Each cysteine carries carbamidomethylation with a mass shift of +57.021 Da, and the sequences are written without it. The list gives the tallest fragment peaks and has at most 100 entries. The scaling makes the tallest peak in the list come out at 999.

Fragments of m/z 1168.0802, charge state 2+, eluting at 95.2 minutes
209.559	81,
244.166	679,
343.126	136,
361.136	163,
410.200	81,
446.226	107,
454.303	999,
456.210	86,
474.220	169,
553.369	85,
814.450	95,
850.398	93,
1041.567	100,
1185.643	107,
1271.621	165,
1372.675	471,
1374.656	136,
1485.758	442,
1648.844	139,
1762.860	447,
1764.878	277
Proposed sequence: DSTGLVNYLTDDLNTCVPLPK
Posterior probability: 0.99
Lower-ranked matches: nothing close
PTMs: only the fixed ones
Formula: C101H163N25O36S
Error: +1.9 ppm
Share of listed intensity explained: 87%
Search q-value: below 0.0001
Protein: Ankyrin-2 (ANK2, Q01484)
Position in protein: 1632-1652
Protein's organism: Homo sapiens
Fragment assignments: 244.166: y2, 343.126: b4-H2O, 361.136: b4, 446.226: a5, 454.303: y4, 456.210: b5-H2O, 474.220: b5, 553.369: y5, 814.450: y7, 850.398: b8, 1041.567: y9, 1271.621: y11, 1372.675: y12, 1485.758: y13, 1648.844: y14, 1762.860: y15

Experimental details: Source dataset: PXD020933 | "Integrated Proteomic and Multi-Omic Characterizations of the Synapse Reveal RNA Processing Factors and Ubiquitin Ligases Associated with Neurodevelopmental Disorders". Organisms in this study: Homo sapiens and Mus musculus. The sample: strain: hiPSC-derived induced neurons; material: induced neurons; time: 3 weeks; extract: postsynaptic density fraction. Proteins were digested with trypsin. The instrument in this experiment was Q Exactive; ions were fragmented by HCD.